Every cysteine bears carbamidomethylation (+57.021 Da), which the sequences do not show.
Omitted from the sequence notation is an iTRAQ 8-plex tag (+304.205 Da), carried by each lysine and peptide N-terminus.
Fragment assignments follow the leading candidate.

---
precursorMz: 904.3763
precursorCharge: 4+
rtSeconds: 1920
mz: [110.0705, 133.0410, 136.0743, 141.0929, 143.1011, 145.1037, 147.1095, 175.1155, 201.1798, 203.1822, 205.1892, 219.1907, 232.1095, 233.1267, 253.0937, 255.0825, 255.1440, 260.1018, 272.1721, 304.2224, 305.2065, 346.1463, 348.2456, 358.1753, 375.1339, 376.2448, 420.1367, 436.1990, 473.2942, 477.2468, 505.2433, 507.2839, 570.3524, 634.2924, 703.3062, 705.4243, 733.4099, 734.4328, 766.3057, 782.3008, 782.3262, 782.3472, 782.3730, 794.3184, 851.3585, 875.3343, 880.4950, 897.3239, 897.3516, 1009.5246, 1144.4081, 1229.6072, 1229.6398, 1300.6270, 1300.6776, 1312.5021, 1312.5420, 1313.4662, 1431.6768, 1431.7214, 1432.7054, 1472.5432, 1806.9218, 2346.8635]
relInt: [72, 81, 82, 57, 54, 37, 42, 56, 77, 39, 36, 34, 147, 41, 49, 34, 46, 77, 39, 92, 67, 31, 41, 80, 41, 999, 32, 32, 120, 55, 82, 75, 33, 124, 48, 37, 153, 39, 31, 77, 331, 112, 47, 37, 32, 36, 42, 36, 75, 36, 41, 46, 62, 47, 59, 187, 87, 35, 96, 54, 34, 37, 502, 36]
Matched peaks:
110.0705  Imm-H
133.0410  Imm-C(cam)
136.0743  Imm-Y
175.1155  y1
253.0937  int(DH)
358.1753  int(PPY)
375.1339  int(CVD)
376.2448  b1
420.1367  int(CVC)
436.1990  y3
473.2942  b2
505.2433  int(PPYF)
570.3524  b3
705.4243  a4
733.4099  b4
782.3262  y6
794.3184  int(PPYFEC)
880.4950  b5
897.3516  y7
1009.5246  b6
1144.4081  y9
1312.5021  y11
1472.5432  y12
2346.8635  y19
Peptide matches:
1. APPYFECVCVDTFDHCPASCN(+0.98)SCVCTR	high, 99%
Calculated monoisotopic mass: 3613.4806 Da | Intensity explained: 50% | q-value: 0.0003 | Precursor neutral mass: 3613.476 Da

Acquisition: Species: Arachis hypogaea. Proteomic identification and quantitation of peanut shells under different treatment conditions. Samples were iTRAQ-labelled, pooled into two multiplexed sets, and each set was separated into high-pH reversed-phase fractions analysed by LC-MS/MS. Conditions of this sample: run type: fraction series; material: shell; extract: high-pH reversed-phase peptide fraction; itraq channels: mixed treatment conditions. Enzyme used for proteolysis: trypsin. Run on TripleTOF 5600.